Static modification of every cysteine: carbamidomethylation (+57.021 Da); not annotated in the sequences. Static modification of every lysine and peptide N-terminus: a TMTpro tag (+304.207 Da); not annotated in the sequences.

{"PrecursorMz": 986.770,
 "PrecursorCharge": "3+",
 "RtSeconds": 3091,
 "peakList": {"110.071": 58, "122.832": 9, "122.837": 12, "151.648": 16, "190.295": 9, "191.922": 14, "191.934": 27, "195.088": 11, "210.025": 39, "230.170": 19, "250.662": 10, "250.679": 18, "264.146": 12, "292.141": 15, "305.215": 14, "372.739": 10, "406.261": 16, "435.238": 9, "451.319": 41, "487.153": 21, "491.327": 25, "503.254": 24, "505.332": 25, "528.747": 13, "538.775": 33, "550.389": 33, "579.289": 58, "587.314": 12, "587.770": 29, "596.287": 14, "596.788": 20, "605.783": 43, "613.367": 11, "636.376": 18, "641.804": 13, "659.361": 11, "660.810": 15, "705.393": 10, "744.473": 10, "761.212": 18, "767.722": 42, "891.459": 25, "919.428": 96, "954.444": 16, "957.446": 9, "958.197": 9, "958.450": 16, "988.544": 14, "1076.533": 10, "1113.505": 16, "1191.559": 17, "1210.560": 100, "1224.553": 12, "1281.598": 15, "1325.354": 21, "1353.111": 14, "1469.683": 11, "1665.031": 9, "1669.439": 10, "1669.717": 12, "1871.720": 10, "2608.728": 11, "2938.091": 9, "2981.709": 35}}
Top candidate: TVMS[Phospho]GENADEASTAPGHPQDGSYPR, 0.99
PTMs: phosphorylation on S4; Calculated mass: 2957.2823 Da; Share of listed intensity explained: 43%; Neutral mass: 2957.288 Da; Order not shown by the fragments: S4-A11, S12-T13, P18-D20, G21-S22, Y23-R25
Peak assignments:
mz,ion
1210.560,y11
919.428,y8
110.071,imm. H
579.289,y5
605.783,y11++
891.459,b6-H3PO4
505.332,b2
636.376,b3
1191.559,b9-H3PO4
406.261,b1
1113.505,y10
1281.598,y12
292.141,int. PGH
305.215,tag ion
528.747,y9++
1469.683,y14
195.088,int. GH
705.393,b4-H3PO4
1076.533,b8-H3PO4
435.238,y3

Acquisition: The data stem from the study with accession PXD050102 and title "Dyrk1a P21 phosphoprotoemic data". The material is from Mus musculus. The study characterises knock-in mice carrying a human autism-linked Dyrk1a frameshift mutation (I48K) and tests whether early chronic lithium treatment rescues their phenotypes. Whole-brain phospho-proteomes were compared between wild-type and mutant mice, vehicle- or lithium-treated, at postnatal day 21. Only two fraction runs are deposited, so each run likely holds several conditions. Sample details: material: whole brain; time: postnatal day 21; extract: phosphopeptide immunoaffinity enrichment. The protein sample was treated with trypsin for digestion. The instrument in this experiment was Orbitrap Fusion; ions were fragmented by HCD.